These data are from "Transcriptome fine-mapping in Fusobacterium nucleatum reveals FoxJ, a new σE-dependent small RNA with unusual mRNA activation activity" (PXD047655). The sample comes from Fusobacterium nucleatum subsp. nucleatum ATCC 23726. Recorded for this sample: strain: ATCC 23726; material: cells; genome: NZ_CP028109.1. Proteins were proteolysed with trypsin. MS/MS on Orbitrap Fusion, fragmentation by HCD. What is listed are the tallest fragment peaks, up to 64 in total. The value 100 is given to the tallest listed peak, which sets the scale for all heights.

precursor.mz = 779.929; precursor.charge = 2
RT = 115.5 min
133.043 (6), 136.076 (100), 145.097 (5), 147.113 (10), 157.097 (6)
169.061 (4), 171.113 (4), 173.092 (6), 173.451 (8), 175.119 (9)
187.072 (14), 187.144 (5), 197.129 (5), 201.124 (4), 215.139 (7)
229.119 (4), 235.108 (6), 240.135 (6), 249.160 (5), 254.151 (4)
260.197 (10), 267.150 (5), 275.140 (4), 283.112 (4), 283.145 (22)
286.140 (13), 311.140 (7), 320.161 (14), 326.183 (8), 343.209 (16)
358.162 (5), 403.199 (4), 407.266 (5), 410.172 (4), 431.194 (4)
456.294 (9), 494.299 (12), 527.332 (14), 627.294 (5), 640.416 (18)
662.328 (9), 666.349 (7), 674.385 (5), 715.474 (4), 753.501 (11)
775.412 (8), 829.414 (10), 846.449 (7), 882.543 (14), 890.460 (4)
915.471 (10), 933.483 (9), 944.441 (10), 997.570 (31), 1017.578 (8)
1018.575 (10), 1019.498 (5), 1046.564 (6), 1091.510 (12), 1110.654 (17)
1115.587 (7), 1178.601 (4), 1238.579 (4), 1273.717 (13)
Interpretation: EGVYLDEILALPAR (prob. 0.99)
Mods: none
Calculated monoisotopic mass: 1557.8403 Da
Explained intensity: 52%
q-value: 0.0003
Protein match: V-type ATP synthase alpha chain (ntpA, D5RFM7)
Residues: 536-549
Taxon: Fusobacterium nucleatum
Precursor neutral mass: 1557.843 Da
Peaks accounted for: 175.119 is y1 +R, 343.209 is y3 +PA, 456.294 is y4 +L, 527.332 is y5 +A, 640.416 is y6 +L, 753.501 is y7 +I, 882.543 is y8 +E, 997.570 is y9 +D, 1110.654 is y10 +L, 1273.717 is y11 +Y, 187.072 is b2 +EG, 286.140 is b3 +V, 326.183 is y3-NH3, 169.061 is b2-H2O, 431.194 is b4-H2O, 157.097 is internal GV, 201.124 is internal LD-CO, 229.119 is internal LD, 320.161 is internal GVY, 358.162 is internal LDE, 136.076 is Imm-Y